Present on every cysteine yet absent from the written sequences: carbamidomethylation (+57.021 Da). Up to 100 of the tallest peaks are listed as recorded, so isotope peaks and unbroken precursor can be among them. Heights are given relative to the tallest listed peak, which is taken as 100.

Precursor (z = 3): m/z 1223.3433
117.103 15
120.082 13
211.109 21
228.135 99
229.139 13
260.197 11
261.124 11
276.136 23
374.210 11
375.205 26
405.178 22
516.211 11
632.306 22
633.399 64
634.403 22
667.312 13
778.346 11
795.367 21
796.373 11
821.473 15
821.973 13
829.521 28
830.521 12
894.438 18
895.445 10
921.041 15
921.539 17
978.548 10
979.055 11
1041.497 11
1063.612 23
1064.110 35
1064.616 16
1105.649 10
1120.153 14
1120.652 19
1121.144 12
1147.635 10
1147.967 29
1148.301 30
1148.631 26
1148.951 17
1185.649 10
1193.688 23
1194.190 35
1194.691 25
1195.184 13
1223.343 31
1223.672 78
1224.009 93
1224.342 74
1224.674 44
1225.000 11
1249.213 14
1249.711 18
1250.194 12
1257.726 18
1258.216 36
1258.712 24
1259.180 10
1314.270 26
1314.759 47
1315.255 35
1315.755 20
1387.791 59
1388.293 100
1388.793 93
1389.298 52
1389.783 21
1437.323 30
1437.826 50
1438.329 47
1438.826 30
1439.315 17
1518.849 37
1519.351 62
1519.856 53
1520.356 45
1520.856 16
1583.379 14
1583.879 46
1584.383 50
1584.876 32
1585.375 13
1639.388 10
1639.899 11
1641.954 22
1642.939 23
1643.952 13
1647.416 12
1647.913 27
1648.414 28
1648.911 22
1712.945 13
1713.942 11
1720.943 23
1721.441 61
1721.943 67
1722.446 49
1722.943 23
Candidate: VQFQEYVFLQFLGLDKAPSPQKFQPVPYILK, probability 0.99
Molecular formula: C179H267N39O44; Mass error: +6.2 ppm; Intensity explained: 83%; Species: Homo sapiens; Measured neutral mass: 3667.008 Da; Order not fixed by the main ion series: V1-Q2, G13-L14, K16-A17, P18-Q24, P25-V26, P27-I29, L30-K31
What each peak is:
1388.293 → y24(2+)+i
228.135 → b2
1224.009 → precursor(3+)+2i
1388.793 → y24(2+)+2i
1223.672 → precursor(3+)+i
1224.342 → precursor(3+)+3i
1721.943 → y29(2+)+2i
633.399 → y5
1519.351 → y26(2+)+i
1721.441 → y29(2+)+i
1387.791 → y24(2+)
1519.856 → y26(2+)+2i
1389.298 → y24(2+)+3i
1584.383 → y27(2+)+2i
1437.826 → y25(2+)+i
1722.446 → y29(2+)+3i
1438.329 → y25(2+)+2i
1583.879 → y27(2+)+i
1520.356 → y26(2+)+3i
1518.849 → y26(2+)
1064.110 → y19(2+)+i
1194.190 → y21(2+)+i
1584.876 → y27(2+)+3i
1223.343 → precursor(3+)
1148.301 → y29(3+)+2i
1437.323 → y25(2+)
1438.826 → y25(2+)+3i
1147.967 → y29(3+)+i
1648.414 → y28(2+)+2i
829.521 → y7
1647.913 → y28(2+)+i
1314.270 → y23(2+)
375.205 → b3
1148.631 → y29(3+)+3i
1194.691 → y21(2+)+2i
276.136 → internal QF
1063.612 → y19(2+)
1193.688 → y21(2+)
1720.943 → y29(2+)
1641.954 → y14
632.306 → b5
634.403 → y5+i
405.178 → internal FQE
1648.911 → y28(2+)+3i
211.109 → b2-NH3
795.367 → b6
1120.652 → y20(2+)+i
1257.726 → y22(2+)
1249.711 → y22-NH3(2+)+i
894.438 → b7
921.539 → y16(2+)+i
1064.616 → y19(2+)+2i
821.473 → y14(2+)
921.041 → y16(2+)
1583.379 → y27(2+)
1120.153 → y20(2+)
1249.213 → y22-NH3(2+)
1195.184 → y21(2+)+3i
120.082 → F immonium
821.973 → y14(2+)+i
229.139 → b2+i
830.521 → y7+i
1121.144 → y20(2+)+2i
1647.416 → y28(2+)
260.197 → y2
778.346 → b6-NH3
796.373 → b6+i
374.210 → internal PYI
261.124 → internal PY
1041.497 → b8
979.055 → y17(2+)+i
978.548 → y17(2+)
1147.635 → y29(3+)
895.445 → b7+i

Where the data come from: Source organism: Homo sapiens. Fragmentation mode: HCD.